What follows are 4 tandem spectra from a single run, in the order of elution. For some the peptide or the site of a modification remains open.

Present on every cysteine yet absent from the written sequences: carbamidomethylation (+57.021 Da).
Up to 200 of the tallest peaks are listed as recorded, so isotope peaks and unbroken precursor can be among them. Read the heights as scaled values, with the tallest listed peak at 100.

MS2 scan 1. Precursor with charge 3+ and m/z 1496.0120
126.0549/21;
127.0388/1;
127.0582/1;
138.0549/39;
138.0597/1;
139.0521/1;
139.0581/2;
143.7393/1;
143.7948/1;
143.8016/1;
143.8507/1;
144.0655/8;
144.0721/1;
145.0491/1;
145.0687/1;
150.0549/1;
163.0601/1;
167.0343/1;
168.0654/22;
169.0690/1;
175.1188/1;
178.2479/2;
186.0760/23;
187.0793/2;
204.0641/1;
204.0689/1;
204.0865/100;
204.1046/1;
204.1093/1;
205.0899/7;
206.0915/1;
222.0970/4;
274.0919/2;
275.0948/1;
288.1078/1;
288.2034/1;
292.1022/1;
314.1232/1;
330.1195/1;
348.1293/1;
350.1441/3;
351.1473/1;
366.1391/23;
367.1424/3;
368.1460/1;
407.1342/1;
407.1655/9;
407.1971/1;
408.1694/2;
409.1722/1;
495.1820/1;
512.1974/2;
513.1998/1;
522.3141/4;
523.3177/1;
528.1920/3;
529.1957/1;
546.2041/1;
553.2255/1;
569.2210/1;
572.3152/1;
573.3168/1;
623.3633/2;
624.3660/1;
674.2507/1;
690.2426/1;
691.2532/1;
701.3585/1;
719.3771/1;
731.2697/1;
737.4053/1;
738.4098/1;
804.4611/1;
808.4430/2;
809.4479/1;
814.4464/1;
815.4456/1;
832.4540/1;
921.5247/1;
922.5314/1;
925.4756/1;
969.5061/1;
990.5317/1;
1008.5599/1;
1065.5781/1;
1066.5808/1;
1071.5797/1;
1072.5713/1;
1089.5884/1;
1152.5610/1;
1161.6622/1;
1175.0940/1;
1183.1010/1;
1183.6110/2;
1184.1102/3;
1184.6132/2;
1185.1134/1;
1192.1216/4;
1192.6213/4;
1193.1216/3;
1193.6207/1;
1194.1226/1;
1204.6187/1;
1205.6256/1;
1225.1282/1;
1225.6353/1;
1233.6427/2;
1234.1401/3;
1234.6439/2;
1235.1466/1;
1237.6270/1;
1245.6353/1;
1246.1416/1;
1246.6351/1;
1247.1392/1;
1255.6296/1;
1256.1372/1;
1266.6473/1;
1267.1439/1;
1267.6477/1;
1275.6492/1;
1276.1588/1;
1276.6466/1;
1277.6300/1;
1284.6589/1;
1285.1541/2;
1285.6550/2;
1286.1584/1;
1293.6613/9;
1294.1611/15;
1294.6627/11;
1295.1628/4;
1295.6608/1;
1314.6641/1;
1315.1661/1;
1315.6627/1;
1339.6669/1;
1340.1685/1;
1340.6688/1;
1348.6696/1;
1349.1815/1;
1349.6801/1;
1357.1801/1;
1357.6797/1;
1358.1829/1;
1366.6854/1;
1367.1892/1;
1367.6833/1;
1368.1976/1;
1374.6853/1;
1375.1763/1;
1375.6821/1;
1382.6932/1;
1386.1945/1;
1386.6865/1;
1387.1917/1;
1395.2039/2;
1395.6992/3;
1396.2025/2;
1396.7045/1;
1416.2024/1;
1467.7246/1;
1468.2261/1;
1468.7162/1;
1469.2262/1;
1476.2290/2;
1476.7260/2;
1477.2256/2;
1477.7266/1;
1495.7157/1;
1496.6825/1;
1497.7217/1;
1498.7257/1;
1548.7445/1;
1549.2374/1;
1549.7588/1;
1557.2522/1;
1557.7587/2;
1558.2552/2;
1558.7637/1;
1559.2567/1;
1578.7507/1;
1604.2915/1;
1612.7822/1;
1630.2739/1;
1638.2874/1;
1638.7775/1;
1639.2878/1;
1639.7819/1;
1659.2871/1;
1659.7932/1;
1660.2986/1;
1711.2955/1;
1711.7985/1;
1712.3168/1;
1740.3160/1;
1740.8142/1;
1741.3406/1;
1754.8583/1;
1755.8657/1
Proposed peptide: LGLSFNSISAVDNGSLANTPHLR, glycosylated (about 2102 Da of glycan, composition uncertain), taking the precursor as the M+1 isotope peak 0.90
Fragment ions: HexNAc fragment (138.0549); HexNAc fragment M+1 (139.0581); HexNAc fragment (144.0655); HexNAc fragment M+1 (145.0687); HexNAc-2H2O (168.0654); HexNAc-2H2O M+1 (169.0690); y1 (175.1188); HexNAc-H2O (186.0760); HexNAc-H2O M+1 (187.0793); HexNAc (204.0865); HexNAc M+1 (205.0899); HexNAc M+2 (206.0915); HexHexNAc (366.1391); HexHexNAc M+1 (367.1424); HexHexNAc M+2 (368.1460); HexHexNAcFuc (512.1974); HexHexNAcFuc M+1 (513.1998); y4 (522.3141); y4 M+1 (523.3177); Hex2HexNAc (528.1920); Hex2HexNAc M+1 (529.1957); y5 (623.3633); y5 M+1 (624.3660); y6 (737.4053); y6 M+1 (738.4098); y7 (808.4430); y7 M+1 (809.4479); Y0 2+ (1192.1216); Y0 2+ M+1 (1192.6213); Y0 2+ M+2 (1193.1216); Y0 2+ M+3 (1193.6207); b12 (1204.6187); b12 M+1 (1205.6256); Y1 2+ (1293.6613); Y1 2+ M+1 (1294.1611); Y1 2+ M+2 (1294.6627); Y1 2+ M+3 (1295.1628); Y2 2+ (1395.2039); Y2 2+ M+1 (1395.6992); Y2 2+ M+2 (1396.2025); Y2 2+ M+3 (1396.7045); Y3 2+ (1476.2290); Y3 2+ M+1 (1476.7260); Y3 2+ M+2 (1477.2256); Y3 2+ M+3 (1477.7266); Y4 2+ (1557.2522); Y4 2+ M+1 (1557.7587); Y4 2+ M+2 (1558.2552); Y4 2+ M+3 (1558.7637)

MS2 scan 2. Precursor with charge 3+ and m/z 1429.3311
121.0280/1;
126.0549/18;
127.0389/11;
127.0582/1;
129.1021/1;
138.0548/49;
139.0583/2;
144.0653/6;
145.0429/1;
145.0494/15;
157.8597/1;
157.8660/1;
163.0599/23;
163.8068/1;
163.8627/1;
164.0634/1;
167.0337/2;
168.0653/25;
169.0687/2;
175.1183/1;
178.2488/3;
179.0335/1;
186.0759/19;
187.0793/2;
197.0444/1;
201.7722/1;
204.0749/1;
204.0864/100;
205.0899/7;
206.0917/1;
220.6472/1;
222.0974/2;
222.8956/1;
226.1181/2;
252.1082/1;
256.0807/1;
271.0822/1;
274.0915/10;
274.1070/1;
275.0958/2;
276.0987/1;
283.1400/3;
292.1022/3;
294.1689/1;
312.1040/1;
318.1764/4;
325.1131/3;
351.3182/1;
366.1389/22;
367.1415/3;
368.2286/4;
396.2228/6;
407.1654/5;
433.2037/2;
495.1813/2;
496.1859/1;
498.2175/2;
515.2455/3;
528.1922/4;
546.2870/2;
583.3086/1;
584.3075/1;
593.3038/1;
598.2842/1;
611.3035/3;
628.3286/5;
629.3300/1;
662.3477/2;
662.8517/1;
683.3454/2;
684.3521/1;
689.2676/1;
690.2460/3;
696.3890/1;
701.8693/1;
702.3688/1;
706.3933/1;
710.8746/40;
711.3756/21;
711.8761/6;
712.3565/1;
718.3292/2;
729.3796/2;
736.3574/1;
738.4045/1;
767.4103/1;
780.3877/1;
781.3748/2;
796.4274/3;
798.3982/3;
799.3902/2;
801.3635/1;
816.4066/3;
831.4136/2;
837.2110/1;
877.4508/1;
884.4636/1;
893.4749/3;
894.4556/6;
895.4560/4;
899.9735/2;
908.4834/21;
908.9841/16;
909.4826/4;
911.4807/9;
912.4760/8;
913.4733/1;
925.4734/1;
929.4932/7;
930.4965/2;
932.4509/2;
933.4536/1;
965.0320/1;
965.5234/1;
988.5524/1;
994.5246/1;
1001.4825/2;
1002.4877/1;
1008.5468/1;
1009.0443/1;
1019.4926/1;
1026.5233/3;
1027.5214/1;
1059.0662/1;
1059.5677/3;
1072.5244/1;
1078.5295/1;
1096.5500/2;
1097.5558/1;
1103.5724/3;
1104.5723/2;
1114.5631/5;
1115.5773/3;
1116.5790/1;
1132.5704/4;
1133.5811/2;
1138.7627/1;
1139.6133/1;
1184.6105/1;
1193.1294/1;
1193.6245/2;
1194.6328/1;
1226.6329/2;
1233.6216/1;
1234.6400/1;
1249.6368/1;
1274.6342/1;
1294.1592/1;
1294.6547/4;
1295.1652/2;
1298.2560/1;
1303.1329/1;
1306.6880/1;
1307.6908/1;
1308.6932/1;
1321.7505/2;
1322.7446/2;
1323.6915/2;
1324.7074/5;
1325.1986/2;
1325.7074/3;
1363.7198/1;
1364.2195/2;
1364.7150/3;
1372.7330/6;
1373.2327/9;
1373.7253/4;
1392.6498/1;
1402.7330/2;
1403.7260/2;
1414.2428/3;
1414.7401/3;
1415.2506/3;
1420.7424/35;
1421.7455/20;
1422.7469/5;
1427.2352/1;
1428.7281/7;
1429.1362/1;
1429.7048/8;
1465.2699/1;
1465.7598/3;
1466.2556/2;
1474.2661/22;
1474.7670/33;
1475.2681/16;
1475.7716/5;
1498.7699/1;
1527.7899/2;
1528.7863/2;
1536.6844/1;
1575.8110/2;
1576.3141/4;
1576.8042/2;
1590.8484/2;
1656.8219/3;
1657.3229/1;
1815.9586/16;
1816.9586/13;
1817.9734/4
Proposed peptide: IADTNITSIPQGLPPSLTELHLDGNK carrying about 1541 Da of N-glycan of unsettled composition, taking the precursor as the M+1 isotope peak 0.90
Fragment ions: y1-H2O (129.1021); HexNAc fragment (138.0548); HexNAc fragment M+1 (139.0583); HexNAc fragment (144.0653); HexNAc-2H2O (168.0653); HexNAc-2H2O M+1 (169.0687); HexNAc-H2O (186.0759); HexNAc-H2O M+1 (187.0793); HexNAc (204.0864); HexNAc M+1 (205.0899); HexNAc M+2 (206.0917); internal-PQ (226.1181); internal-PQG (283.1400); y3 (318.1764); HexHexNAc (366.1389); HexHexNAc M+1 (367.1415); internal-IPQG (396.2228); y4 (433.2037); b5-NH3 (498.2175); b5 (515.2455); Hex2HexNAc (528.1922); y5 (546.2870); b6-NH3 (611.3035); b6 (628.3286); b6 M+1 (629.3300); y12 2+ (662.3477); y12 2+ M+1 (662.8517); y6 (683.3454); y6 M+1 (684.3521); y13-H2O 2+ (701.8693); y13-NH3 2+ (702.3688); y13 2+ (710.8746); y13 2+ M+1 (711.3756); y13 2+ M+2 (711.8761); b7-NH3 (712.3565); b7 (729.3796); y7 (796.4274); b8-H2O (798.3982); b8-NH3 (799.3902); b8 (816.4066); y17-NH3 2+ (899.9735); y17 2+ (908.4834); y17 2+ M+1 (908.9841); y17 2+ M+2 (909.4826); b9-H2O (911.4807); b9-H2O M+1 (912.4760); b9-H2O M+2 (913.4733); y8 (925.4734); b9 (929.4932); b9 M+1 (930.4965); y18 2+ (965.0320); y19 2+ (1008.5468); y19 2+ M+1 (1009.0443); y9 (1026.5233); y9 M+1 (1027.5214); y20 2+ (1059.0662); y20 2+ M+1 (1059.5677); y10 (1139.6133); b12-H2O (1193.6245); b12-H2O M+1 (1194.6328); y11 (1226.6329); b13-H2O (1306.6880); b13-H2O M+1 (1307.6908); b13-H2O M+2 (1308.6932); y12 (1323.6915); b13 (1324.7074); b13 M+1 (1325.7074); Y0 2+ (1372.7330); Y0 2+ M+1 (1373.2327); Y0 2+ M+2 (1373.7253); y13-H2O (1402.7330); y13-H2O M+1 (1403.7260); y13 (1420.7424); y13 M+1 (1421.7455); y13 M+2 (1422.7469); Y1 2+ (1474.2661); Y1 2+ M+1 (1474.7670); Y1 2+ M+2 (1475.2681); Y1 2+ M+3 (1475.7716); Y2 2+ (1575.8110); Y2 2+ M+1 (1576.3141); Y2 2+ M+2 (1576.8042); y15 (1590.8484); Y3 2+ (1656.8219); Y3 2+ M+1 (1657.3229); y17 (1815.9586); y17 M+1 (1816.9586); y17 M+2 (1817.9734)

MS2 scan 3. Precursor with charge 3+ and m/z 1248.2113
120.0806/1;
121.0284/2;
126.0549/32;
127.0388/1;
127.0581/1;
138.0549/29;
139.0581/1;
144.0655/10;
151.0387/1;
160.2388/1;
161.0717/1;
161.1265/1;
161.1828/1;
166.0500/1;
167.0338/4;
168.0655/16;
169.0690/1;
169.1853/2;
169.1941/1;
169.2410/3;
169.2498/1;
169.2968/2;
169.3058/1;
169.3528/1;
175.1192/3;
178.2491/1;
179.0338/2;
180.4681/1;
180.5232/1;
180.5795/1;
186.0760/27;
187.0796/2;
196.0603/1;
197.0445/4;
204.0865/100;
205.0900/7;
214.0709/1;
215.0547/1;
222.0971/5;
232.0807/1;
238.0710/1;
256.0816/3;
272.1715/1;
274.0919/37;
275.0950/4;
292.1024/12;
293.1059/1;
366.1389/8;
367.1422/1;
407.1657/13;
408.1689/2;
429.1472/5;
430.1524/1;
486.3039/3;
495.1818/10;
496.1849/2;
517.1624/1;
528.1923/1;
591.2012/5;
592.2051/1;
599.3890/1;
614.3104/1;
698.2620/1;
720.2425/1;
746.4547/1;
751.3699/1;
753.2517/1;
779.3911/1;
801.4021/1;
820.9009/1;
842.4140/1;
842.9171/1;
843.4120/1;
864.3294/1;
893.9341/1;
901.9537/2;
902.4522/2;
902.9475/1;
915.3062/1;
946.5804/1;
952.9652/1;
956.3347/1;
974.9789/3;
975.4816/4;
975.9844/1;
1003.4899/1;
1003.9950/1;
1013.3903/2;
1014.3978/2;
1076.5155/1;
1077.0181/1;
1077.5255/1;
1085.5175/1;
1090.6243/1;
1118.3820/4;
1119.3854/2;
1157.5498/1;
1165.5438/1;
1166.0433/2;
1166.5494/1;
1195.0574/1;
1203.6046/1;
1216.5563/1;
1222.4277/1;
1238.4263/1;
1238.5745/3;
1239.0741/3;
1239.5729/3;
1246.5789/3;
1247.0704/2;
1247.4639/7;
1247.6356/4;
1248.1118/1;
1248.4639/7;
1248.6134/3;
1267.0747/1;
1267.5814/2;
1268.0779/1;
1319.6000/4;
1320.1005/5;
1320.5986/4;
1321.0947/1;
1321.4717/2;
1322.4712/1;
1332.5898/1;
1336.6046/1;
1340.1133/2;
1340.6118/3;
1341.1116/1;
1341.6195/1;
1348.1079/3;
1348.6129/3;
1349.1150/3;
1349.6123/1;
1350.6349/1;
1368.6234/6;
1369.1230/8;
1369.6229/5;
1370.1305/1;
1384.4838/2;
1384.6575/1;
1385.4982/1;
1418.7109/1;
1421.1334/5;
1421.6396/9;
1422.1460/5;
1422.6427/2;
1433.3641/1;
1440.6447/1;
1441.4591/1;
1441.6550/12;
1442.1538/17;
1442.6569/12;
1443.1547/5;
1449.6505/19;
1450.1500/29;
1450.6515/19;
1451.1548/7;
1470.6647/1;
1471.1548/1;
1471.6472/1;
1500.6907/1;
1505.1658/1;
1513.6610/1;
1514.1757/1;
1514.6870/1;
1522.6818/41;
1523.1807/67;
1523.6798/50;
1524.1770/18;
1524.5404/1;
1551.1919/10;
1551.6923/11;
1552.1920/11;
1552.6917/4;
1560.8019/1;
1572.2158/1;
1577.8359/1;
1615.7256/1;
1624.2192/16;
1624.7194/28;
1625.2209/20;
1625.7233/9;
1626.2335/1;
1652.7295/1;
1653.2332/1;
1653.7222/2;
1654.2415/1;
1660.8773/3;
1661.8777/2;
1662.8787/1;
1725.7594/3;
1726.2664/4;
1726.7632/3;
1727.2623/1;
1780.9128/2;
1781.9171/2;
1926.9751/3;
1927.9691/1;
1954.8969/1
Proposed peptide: no peptide assigned

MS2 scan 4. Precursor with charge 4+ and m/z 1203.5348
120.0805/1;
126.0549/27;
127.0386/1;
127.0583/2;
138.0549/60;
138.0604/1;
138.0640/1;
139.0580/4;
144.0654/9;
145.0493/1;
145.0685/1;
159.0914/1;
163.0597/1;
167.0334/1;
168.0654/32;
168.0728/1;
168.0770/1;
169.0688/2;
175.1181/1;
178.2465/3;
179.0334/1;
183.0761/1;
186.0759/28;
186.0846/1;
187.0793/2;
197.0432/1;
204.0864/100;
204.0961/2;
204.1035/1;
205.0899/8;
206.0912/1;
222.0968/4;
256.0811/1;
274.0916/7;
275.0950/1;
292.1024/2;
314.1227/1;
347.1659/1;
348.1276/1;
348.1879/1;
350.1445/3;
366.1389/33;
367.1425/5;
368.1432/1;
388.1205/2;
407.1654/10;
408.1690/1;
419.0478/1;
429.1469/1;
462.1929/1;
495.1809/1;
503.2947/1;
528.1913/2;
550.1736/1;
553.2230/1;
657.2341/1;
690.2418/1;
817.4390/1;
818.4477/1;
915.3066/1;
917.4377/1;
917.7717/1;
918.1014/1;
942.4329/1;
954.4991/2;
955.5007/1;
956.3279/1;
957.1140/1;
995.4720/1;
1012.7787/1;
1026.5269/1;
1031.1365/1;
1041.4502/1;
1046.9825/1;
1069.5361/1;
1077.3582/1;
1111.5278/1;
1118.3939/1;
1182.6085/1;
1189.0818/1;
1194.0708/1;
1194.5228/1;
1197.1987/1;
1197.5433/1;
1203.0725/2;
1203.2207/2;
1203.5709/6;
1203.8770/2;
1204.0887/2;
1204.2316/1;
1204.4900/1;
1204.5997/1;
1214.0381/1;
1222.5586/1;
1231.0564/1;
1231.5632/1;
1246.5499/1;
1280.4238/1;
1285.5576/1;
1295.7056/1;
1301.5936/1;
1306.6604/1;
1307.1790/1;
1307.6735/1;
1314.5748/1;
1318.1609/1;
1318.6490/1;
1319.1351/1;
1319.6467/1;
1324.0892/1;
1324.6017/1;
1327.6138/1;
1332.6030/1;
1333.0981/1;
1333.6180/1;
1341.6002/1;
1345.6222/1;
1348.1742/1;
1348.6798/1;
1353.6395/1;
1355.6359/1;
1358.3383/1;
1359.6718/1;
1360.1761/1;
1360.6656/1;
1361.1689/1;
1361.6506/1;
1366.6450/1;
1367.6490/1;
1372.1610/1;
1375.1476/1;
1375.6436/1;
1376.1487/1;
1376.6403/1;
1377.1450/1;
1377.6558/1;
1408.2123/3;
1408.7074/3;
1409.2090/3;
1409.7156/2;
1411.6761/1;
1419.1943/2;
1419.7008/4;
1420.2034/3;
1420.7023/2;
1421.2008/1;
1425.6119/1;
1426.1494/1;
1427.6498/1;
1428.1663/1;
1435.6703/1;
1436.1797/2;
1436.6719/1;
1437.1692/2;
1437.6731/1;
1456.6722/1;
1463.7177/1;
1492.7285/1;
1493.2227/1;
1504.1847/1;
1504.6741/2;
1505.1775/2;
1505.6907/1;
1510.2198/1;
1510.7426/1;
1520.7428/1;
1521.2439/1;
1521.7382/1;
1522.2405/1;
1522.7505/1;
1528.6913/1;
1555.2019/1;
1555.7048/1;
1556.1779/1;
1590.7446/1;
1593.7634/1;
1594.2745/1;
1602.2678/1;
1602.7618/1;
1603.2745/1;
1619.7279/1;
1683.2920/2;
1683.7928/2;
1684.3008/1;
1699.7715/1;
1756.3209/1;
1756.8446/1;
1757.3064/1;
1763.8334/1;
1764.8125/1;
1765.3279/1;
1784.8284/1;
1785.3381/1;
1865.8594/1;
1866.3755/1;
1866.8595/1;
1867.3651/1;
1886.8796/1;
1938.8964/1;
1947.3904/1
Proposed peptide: none found

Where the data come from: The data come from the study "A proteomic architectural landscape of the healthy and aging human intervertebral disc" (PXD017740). Species: Homo sapiens. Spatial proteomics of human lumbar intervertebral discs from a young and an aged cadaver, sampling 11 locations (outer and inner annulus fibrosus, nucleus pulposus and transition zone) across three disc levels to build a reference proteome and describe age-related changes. Sample details: material: intervertebral disc; extract: 4M guanidine hydrochloride extract, tryptic peptides; fraction: high pH reversed-phase fraction 2. Cleaved with trypsin. The spectra come from Orbitrap Fusion Lumos, and fragmentation was by HCD.